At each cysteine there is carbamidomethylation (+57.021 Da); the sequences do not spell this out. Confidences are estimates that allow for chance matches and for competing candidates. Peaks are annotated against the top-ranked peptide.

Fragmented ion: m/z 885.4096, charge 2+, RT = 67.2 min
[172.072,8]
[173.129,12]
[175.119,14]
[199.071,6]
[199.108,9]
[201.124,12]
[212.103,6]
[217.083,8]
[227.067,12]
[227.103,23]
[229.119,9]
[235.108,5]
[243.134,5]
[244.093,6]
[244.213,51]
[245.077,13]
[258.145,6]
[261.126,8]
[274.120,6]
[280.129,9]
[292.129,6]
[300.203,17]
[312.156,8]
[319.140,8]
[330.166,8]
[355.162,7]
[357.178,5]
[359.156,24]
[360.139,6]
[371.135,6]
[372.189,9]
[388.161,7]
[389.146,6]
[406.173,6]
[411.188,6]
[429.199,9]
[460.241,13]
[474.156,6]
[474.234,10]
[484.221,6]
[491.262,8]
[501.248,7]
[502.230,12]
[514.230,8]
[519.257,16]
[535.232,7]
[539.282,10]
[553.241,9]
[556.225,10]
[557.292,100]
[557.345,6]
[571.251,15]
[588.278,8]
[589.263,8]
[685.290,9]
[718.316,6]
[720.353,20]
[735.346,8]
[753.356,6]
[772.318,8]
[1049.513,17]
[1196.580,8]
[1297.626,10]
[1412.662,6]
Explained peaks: 460.241: y4, 557.292: y5 +P, 720.353: y6 +Y, 1049.513: y9 +SEI, 1196.580: y10 +F, 1297.626: y11 +T, 1412.662: y12 +D, 245.077: b2 +ED, 539.282: y5-H2O, 227.067: b2-H2O, 556.225: b5-H2O, 217.083: a2, 330.166: a3, 411.188: internal PPTD
Peptide call: EDLDTFSEIYPPTDK (prob. 99%)
PTMs: none
Elemental formula: C79H116N16O30
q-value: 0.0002

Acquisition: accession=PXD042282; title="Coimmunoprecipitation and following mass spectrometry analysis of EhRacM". Sample from Entamoeba histolytica HM-1:IMSS. Conditions of this sample: strain: HM-1:IMSS; material: trophozoites; genotype: HA-EhRacM overexpression; treatment: DSP crosslinking; medium: BIS medium; extract: anti-HA co-immunoprecipitation eluate. The peptides result from digestion with trypsin. MS used: Orbitrap Fusion Lumos.